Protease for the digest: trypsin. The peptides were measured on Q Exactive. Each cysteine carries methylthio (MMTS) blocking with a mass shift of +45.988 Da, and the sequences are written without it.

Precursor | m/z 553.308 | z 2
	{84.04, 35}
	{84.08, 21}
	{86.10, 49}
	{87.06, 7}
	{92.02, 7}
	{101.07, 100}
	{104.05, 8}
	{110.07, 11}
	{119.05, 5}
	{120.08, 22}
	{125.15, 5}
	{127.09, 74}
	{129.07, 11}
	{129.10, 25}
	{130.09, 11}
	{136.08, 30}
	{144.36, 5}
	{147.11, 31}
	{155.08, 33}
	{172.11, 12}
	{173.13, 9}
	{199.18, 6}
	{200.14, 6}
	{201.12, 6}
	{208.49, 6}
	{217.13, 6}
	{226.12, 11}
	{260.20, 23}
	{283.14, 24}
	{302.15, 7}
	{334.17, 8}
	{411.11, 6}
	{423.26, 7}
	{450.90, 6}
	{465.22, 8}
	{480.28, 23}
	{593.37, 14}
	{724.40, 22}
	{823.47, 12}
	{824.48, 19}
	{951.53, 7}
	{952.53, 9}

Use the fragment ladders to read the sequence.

The precursor is at m/z 553.308, its charge is 2+, and its neutral mass is 1104.601 Da.

The y series goes from the C-terminus, and its starting value is water plus a proton (19.018):
y1 147.11: +128.09 = K
y2 260.20: +113.09 = L/I
y3 423.26: +163.06 = Y
y4 480.28: +57.02 = G
y5 593.37: +113.09 = L/I
y6 724.40: +131.03 = M
y7 823.47: +99.07 = V
y8 951.53: +128.06 = Q
From the final y ion to the whole peptide (MH+): 154.08 = a mass that would fit G + P

b ions: N-terminus first, starting mass one proton (1.007):
b2 155.08: +154.07 = a mass that would fit G + P
b3 283.14: +128.06 = Q

What the steps support is <154.07>QVMLGYLK; they leave the rest open. Any L could be I.

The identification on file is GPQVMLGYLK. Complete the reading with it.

GP weighs 154.074, for the gap of 154.07.
Whole peptide: calculated 1104.600 Da, measured 1104.601.

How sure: 0.99
Matched peaks: imm(Q-NH3) at 84.04 | imm(K-NH3) at 84.08 | imm(L/I) at 86.10 | imm(Q) at 101.07 | imm(M) at 104.05 | a2 at 127.09 | y1-H2O at 129.10 | y1-NH3 at 130.09 | imm(Y) at 136.08 | y1 at 147.11 | b2 at 155.08 | internal PQ at 226.12 | y2 at 260.20 | b3 at 283.14 | internal MLG at 302.15 | internal LGY at 334.17 | y3 at 423.26 | internal MLGY at 465.22 | y4 at 480.28 | y5 at 593.37 | y6 at 724.40 | y7 at 823.47 | y8 at 951.53